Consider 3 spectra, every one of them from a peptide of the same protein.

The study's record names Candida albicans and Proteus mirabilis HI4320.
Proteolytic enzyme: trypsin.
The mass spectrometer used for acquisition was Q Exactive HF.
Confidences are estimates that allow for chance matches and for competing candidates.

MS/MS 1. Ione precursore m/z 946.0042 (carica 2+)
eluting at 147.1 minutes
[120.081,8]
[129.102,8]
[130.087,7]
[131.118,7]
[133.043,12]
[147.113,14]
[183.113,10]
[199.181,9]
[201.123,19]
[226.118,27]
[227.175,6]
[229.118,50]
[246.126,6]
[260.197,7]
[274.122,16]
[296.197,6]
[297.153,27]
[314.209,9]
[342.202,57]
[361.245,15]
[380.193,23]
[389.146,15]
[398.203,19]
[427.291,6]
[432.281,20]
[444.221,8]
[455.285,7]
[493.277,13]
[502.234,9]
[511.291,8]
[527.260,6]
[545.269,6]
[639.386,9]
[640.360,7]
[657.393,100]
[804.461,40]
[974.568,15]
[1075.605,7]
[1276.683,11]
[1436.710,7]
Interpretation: LDILC[Carbamidomethyl]SNTGIFPQATIK [0.99]
Matched peaks:
120.081 → imm F
129.102 → y1-18
130.087 → y1-17
133.043 → imm C(cam)
147.113 → y1
199.181 → int(IL-28)
201.123 → a2
226.118 → int(PQ)
227.175 → int(IL)
229.118 → b2
246.126 → int(LC[Carbamidomethyl]-28)
260.197 → y2
274.122 → int(LC[Carbamidomethyl])
297.153 → int(PQA)
314.209 → a3
342.202 → b3
361.245 → y3
398.203 → int(PQAT)
427.291 → a4
432.281 → y4
444.221 → int(FPQA)
455.285 → b4
502.234 → int(DILC[Carbamidomethyl])
639.386 → y6-18
640.360 → y6-17
657.393 → y6
804.461 → y7
974.568 → y9
1075.605 → y10
1276.683 → y12
1436.710 → y13

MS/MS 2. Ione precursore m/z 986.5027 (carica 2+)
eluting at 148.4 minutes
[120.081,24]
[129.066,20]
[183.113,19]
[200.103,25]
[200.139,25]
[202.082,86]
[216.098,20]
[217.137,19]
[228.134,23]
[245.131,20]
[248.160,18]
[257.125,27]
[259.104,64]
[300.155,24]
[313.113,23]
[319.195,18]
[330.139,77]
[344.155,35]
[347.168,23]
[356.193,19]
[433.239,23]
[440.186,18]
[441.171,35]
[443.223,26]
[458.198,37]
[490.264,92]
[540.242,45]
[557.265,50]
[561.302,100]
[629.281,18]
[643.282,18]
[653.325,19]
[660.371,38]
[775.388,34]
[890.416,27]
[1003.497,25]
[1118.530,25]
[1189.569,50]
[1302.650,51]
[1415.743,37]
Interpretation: NSGAQVIIADIDDVAGNATK [0.99]
Matched peaks:
129.066 → int(GA)
200.103 → int(AQ)
200.139 → int(QV-28)
202.082 → b2
216.098 → int(SGA)
228.134 → int(QV)
248.160 → y2
257.125 → int(GAQ)
259.104 → b3
300.155 → int(IAD)
313.113 → b4-17
319.195 → y3
330.139 → b4
344.155 → int(SGAQ)
356.193 → int(GAQV)
433.239 → y4
440.186 → b5-18
441.171 → b5-17
458.198 → b5
490.264 → y5
540.242 → b6-17
557.265 → b6
561.302 → y6
653.325 → b7-17
660.371 → y7
775.388 → y8
890.416 → y9
1003.497 → y10
1118.530 → y11
1189.569 → y12
1302.650 → y13
1415.743 → y14

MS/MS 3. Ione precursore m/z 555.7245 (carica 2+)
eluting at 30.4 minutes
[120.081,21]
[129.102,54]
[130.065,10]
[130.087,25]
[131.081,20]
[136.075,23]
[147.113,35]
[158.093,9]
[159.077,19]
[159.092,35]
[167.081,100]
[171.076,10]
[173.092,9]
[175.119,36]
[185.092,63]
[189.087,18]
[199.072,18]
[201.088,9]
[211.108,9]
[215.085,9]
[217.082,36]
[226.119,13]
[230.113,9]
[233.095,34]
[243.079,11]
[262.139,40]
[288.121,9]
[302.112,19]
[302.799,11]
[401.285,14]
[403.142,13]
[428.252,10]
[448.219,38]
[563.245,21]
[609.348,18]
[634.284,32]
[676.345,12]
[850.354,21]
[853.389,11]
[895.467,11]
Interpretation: EMSEADWDK [0.99]
Matched peaks:
129.102 → y1-18
130.087 → y1-17
147.113 → y1
159.092 → imm W
233.095 → a2
243.079 → b2-18
262.139 → y2
288.121 → int(SEA)
448.219 → y3
563.245 → y4
634.284 → y5
850.354 → y7

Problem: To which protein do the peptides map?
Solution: Probable short chain dehydrogenase (PMI3202, B4F158, Proteus mirabilis).

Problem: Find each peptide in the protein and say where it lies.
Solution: NSGAQVIIADIDDVAGNATK (28-47), LDILCSNTGIFPQATIK (79-95), EMSEADWDK (96-104).

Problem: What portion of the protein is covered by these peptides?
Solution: Of 251 residues, they cover 46 (18%).